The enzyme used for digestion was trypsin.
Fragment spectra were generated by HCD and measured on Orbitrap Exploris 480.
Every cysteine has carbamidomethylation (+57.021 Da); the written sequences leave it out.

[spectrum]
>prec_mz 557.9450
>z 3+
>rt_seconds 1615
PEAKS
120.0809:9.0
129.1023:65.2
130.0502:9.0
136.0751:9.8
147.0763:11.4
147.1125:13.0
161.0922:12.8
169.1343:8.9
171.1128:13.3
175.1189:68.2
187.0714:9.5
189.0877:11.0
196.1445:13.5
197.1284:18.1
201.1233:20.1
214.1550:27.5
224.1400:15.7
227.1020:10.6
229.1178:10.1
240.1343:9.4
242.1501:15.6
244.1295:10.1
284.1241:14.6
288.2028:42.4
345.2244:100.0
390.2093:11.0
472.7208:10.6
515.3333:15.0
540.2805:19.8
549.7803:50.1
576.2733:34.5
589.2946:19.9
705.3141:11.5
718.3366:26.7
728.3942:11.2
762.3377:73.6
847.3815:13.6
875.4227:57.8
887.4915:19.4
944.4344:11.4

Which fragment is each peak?
161.0922 a2; 175.1189 y1; 189.0877 b2; 288.2028 y2; 472.7208 y8^2+; 589.2946 y5; 718.3366 y6; 728.3942 b7; 847.3815 y7; 944.4344 y8

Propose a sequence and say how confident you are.
TSQKPVSPEEGEDIR
ID confidence: secure

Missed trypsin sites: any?
Missed cleavages: none.

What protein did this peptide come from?
GTP-binding protein Rho1 (RHO1, A0ABP0AWD0, Sporothrix eucalyptigena), residues 134 to 148.